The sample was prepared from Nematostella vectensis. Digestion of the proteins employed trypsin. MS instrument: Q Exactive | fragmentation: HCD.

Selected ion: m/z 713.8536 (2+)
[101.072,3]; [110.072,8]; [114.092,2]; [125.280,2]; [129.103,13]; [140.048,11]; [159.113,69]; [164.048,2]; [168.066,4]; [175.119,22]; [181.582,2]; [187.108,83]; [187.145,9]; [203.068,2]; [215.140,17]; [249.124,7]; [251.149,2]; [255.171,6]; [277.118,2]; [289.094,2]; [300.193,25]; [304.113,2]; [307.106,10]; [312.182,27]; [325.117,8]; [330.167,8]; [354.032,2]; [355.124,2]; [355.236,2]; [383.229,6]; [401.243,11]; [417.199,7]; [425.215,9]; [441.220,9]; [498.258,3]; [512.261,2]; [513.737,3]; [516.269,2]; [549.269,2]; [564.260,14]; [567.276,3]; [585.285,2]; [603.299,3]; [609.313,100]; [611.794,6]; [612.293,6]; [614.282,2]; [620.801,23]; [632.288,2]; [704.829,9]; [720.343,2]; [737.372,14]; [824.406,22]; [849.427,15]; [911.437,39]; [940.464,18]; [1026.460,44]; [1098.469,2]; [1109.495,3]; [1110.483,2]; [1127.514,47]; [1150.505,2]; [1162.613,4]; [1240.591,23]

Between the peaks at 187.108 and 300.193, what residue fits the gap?
The gap is 113.085, which matches leucine or isoleucine (L/I), residue mass 113.084.

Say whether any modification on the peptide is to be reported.
No reportable modification.

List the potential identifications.
- SVLTDSSQPAEHR (confidence 99%)

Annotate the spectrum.
- immonium Q, 101.072
- immonium H, 110.072
- a2, 159.113
- y1, 175.119
- b2, 187.108
- int LT-CO, 187.145
- int DS, 203.068
- int LT, 215.140
- b3, 300.193
- int TDS, 304.113
- y2, 312.182
- int LTD, 330.167
- b4-H2O, 383.229
- b4, 401.243
- int LTDS, 417.199
- y3, 441.220
- b5-H2O, 498.258
- y4, 512.261
- y9++, 513.737
- b5, 516.269
- y10++, 564.260
- b6-H2O, 585.285
- b6, 603.299
- y5, 609.313
- y11-H2O++, 611.794
- y11-NH3++, 612.293
- y11++, 620.801
- y6-NH3, 720.343
- y6, 737.372
- y7, 824.406
- y8, 911.437
- y9, 1026.460
- y10-H2O, 1109.495
- y10-NH3, 1110.483
- y10, 1127.514
- y11, 1240.591

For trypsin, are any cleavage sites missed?
Zero missed sites.

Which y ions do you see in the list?
y1, y2, y3, y4, y5, y6, y7, y8, y9, y10 and y11.